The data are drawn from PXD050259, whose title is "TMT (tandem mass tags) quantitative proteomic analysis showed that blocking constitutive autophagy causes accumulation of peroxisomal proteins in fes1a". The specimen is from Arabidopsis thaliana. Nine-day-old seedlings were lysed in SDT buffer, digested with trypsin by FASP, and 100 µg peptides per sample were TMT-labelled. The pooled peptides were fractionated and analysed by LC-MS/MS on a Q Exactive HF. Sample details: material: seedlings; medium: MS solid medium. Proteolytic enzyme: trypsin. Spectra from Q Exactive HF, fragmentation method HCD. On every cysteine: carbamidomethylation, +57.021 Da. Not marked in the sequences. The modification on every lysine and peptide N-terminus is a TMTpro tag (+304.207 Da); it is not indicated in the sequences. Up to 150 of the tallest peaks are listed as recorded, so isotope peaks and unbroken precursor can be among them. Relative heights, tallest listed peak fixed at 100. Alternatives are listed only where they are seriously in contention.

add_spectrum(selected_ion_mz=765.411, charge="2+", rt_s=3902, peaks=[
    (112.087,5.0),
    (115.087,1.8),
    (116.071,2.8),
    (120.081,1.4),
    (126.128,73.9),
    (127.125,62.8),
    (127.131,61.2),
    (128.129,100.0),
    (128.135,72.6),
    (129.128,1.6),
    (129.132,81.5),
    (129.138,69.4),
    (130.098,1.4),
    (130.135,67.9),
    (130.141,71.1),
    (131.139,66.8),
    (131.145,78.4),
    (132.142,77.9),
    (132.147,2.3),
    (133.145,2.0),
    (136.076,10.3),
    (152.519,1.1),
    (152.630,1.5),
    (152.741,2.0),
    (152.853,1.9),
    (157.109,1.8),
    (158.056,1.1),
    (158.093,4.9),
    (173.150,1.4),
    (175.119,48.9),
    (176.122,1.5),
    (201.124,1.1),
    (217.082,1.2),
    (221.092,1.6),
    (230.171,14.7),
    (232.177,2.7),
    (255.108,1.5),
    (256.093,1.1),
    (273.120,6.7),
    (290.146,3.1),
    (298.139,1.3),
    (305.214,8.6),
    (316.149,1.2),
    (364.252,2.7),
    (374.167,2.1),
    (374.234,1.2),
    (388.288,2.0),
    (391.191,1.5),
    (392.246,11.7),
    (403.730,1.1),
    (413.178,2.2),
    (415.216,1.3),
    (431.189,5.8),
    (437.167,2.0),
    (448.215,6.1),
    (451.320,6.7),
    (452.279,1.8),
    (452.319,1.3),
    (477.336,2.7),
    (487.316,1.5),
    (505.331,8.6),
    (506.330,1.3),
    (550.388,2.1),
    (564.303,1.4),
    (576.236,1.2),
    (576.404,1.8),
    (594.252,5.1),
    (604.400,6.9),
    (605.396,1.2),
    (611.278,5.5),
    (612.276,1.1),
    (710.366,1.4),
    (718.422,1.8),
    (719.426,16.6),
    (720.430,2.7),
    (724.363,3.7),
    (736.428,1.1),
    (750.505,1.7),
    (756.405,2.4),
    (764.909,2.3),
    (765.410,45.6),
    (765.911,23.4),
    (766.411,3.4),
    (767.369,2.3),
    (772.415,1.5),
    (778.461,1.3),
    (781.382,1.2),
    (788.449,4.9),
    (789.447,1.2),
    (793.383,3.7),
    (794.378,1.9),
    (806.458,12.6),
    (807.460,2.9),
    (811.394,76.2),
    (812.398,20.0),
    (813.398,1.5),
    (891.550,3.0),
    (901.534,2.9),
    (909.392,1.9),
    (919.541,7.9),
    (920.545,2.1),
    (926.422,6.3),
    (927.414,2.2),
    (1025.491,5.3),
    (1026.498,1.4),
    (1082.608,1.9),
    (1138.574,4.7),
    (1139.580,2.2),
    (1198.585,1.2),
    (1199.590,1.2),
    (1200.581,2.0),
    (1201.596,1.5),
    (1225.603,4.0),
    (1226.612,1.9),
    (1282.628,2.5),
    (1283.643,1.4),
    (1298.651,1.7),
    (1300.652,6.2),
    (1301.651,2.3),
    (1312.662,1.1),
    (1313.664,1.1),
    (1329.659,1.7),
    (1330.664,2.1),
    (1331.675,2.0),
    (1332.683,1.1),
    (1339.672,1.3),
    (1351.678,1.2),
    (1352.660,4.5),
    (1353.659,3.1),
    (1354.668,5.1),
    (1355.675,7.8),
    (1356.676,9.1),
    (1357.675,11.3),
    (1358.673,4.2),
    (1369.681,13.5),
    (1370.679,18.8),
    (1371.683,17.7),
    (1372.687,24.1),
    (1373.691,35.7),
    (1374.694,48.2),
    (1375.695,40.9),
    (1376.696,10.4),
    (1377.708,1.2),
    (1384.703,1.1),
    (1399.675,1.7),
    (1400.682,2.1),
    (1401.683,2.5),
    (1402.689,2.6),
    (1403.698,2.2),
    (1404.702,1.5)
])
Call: SLVDSLYGTDR
How sure: 99%
Also possible: none
Chemical formula: C60[13C]7H109N15[15N]2O23
Cleavages seen: 10 of 10
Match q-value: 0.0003
Neutral mass: 1528.807 Da
What each peak is: 175.12 is y1 | 290.15 is y2 | 391.19 is y3 | 448.22 is y4 | 611.28 is y5 | 724.36 is y6 | 811.39 is y7 | 926.42 is y8 | 1025.49 is y9 | 1138.57 is y10 | 392.25 is b1 | 505.33 is b2 | 604.40 is b3 | 719.43 is b4 | 806.46 is b5 | 919.54 is b6 | 1082.61 is b7 | 157.11 is y1-H2O | 158.09 is y1-NH3 | 273.12 is y2-NH3 | 374.17 is y3-NH3 | 431.19 is y4-NH3 | 594.25 is y5-NH3 | 793.38 is y7-H2O | 909.39 is y8-NH3 | 487.32 is b2-H2O | 788.45 is b5-H2O | 901.53 is b6-H2O | 364.25 is a1 | 477.34 is a2 | 576.40 is a3 | 778.46 is a5 | 891.55 is a6 | 756.41 is precursor-H2O++ | 765.41 is precursor++ | 201.12 is internal SL | 217.08 is internal TD | 221.09 is internal YG | 298.14 is internal DSL-H2O | 316.15 is internal DSL | 415.22 is internal LVDS | 437.17 is internal YGTD | 112.09 is immonium R-NH3 | 136.08 is immonium Y | 305.21 is cleaved tag | 126.13 is reporter | 127.13 is reporter | 127.13 is reporter | 128.13 is reporter | 128.14 is reporter | 129.13 is reporter | 129.13 is reporter | 129.14 is reporter | 130.14 is reporter | 130.14 is reporter | 131.14 is reporter | 131.15 is reporter | 132.14 is reporter | 132.15 is reporter | 133.15 is reporter | 176.12 is y1 iso1 | 506.33 is b2 iso1 | 612.28 is y5 iso1 | 720.43 is b4 iso1 | 765.91 is precursor++ iso1 | 766.41 is precursor++ iso2 | 789.45 is b5-H2O iso1 | 807.46 is b5 iso1 | 812.40 is y7 iso1 | 813.40 is y7 iso2 | 920.55 is b6 iso1 | 1026.50 is y9 iso1 | 1139.58 is y10 iso1